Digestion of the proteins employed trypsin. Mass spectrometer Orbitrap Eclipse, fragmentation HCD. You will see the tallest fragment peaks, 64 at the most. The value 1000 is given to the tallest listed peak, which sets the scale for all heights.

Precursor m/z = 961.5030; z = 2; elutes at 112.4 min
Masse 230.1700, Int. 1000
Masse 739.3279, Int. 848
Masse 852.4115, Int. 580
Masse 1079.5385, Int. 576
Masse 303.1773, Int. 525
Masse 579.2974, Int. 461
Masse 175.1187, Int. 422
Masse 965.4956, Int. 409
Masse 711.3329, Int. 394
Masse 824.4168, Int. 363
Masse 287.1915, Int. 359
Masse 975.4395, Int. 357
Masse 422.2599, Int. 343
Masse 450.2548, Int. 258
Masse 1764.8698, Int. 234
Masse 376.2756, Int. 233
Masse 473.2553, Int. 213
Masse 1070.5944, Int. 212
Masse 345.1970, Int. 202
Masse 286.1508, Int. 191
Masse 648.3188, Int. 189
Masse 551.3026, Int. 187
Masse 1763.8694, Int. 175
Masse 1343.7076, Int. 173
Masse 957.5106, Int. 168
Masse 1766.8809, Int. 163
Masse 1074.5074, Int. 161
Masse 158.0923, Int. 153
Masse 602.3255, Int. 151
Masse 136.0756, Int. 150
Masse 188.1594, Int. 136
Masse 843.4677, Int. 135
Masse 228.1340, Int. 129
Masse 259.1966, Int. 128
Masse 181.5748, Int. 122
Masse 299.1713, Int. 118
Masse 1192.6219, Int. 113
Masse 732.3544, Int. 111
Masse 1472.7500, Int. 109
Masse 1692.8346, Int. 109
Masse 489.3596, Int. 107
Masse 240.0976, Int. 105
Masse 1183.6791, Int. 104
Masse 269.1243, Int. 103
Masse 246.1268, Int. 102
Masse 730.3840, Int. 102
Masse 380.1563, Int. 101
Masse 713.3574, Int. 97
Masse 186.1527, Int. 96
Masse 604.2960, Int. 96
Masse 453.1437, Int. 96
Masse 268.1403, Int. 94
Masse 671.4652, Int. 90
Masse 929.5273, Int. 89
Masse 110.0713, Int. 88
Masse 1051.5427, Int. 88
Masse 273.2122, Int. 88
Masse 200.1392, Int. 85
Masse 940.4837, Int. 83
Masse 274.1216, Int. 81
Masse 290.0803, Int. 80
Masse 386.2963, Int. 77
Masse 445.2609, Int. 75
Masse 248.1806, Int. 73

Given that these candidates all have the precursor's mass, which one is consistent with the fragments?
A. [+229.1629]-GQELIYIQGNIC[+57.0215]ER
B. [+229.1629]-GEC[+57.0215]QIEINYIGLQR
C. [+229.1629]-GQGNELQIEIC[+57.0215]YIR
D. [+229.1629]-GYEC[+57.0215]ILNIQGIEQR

Pick D, [+229.1629]-GYEC[+57.0215]ILNIQGIEQR. The b and y ion matches total 2 for A, 3 for B, 2 for C and 18 for D.

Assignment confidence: very high
Peak annotations: 136.08 = imm. Y, 158.09 = y1-NH3, 175.12 = y1, 200.14 = int. LN-CO, 228.13 = int. LN, 230.17 = intact tag, 246.13 = int. C[+57.0215]I-CO, 259.20 = a1, 274.12 = int. C[+57.0215]I, 286.15 = y2-NH3, 287.19 = b1, 290.08 = int. EC[+57.0215], 299.17 = int. IQG, 303.18 = y2, 422.26 = a2, 450.25 = b2, 453.14 = int. YEC[+57.0215], 551.30 = a3, 579.30 = b3, 602.33 = y5, 711.33 = a4, 713.36 = y6-NH3, 730.38 = y6, 739.33 = b4, 824.42 = a5, 843.47 = y7, 852.41 = b5, 940.48 = y8-NH3, 957.51 = y8, 965.50 = b6, 1051.54 = a7, 1070.59 = y9, 1079.54 = b7, 1183.68 = y10, 1192.62 = b8, 1343.71 = y11, 1472.75 = y12